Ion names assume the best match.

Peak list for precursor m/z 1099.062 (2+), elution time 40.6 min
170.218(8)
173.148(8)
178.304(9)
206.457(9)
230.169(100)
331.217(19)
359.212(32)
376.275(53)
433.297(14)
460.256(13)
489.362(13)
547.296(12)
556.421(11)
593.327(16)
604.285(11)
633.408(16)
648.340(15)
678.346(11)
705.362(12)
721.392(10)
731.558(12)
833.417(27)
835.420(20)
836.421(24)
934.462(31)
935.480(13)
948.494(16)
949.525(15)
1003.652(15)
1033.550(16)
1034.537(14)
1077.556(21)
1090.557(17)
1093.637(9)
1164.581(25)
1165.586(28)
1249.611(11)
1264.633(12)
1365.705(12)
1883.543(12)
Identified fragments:
- whole tag, 230.169
- a1, 331.217
- b1, 359.212
- y1, 376.275
- y2, 433.297
- b2, 460.256
- b3, 547.296
- y3, 593.327
- b4, 648.340
- b5, 705.362
- y4, 721.392
- b6, 833.417
- y5, 835.420
- b7, 934.462
- y7, 1077.556
- precursor-NH3^2+, 1090.557
- y8, 1164.581
- y8 13C, 1165.586
- b10, 1249.611
Peptide call: (tmt)-ETSTGQTVSELNQC(cam)GK(tmt) - near certain
Modifications: a TMT 6/10/11-plex tag on the N-terminus, carbamidomethylation on C14 and a TMT 6/10/11-plex tag on K16; Formula: C84[13C]8H155N23[15N]2O34S; Share of listed intensity explained: 64%; Bond coverage: 15 of 15; From protein: Zinc finger protein 266 (Zfp266, E9Q2S7); Residues: 196-211; Neutral mass: 2196.109 Da; Stretches of unproven order: none

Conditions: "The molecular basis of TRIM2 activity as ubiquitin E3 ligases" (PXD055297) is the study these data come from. Organisms in this study: Homo sapiens and Mus musculus. Experimental condition: method: TMT isobaric labelling, high pH reversed-phase fractionation, nanoLC-MS/MS DDA; fraction: fraction 7. Digest: trypsin. The peptide ions were fragmented by HCD.